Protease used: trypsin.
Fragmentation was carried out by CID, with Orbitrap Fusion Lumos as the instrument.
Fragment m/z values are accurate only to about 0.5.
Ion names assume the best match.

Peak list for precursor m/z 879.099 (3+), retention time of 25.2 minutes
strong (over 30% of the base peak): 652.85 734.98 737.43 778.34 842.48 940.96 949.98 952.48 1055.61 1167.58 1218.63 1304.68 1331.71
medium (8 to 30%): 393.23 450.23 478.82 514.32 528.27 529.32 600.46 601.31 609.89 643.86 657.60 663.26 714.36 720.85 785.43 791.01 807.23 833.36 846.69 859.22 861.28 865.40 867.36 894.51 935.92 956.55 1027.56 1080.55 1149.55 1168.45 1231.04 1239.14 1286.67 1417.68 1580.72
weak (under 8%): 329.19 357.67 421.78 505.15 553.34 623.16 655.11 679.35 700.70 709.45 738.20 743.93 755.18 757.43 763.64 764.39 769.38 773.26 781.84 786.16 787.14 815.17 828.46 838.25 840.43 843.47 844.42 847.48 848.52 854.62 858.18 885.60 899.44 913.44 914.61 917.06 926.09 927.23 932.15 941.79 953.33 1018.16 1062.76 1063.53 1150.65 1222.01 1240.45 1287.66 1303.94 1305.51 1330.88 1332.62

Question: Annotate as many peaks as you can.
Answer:
mz,ion
393.23,b9 2+
450.23,b11 2+
478.82,b12 2+
528.27,b13 2+
553.34,y4
600.46,b6
609.89,b14 2+
652.85,y11 2+
657.60,b15-H2O 2+
709.45,y12 2+
714.36,b8
734.98,b16 2+
737.43,y6
757.43,a9
778.34,b17 2+
785.43,b9
791.01,y13 2+
833.36,b18-H2O 2+
840.43,y14 2+
842.48,b10 or b18 2+
848.52,y7-NH3
865.40,y7
899.44,b11
926.09,y17 2+
940.96,b20-H2O 2+
949.98,b20 2+
952.48,y8
953.33,y8 iso1
956.55,b12
1055.61,b13
1063.53,y9-NH3
1080.55,y9
1149.55,y10-H2O or b24 2+
1167.58,y10
1168.45,y10 iso1
1218.63,b14
1231.04,b25 2+
1286.67,y11-H2O
1304.68,y11
1305.51,y11 iso1
1331.71,b15
1332.62,b15 iso1
1417.68,y12
1580.72,y13

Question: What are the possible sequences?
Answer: [+229.1629]-GGAGGAGGAGGGVYLHSQSQPSSQYR
Conf.: 99%
Could also be: none found

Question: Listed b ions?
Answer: b6, b8, b9, b11, b12, b13, b14, b15, b16, b17, b20 and b25.

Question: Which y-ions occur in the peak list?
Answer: y4, y6, y7, y8, y9, y10, y11, y12, y13, y14 and y17.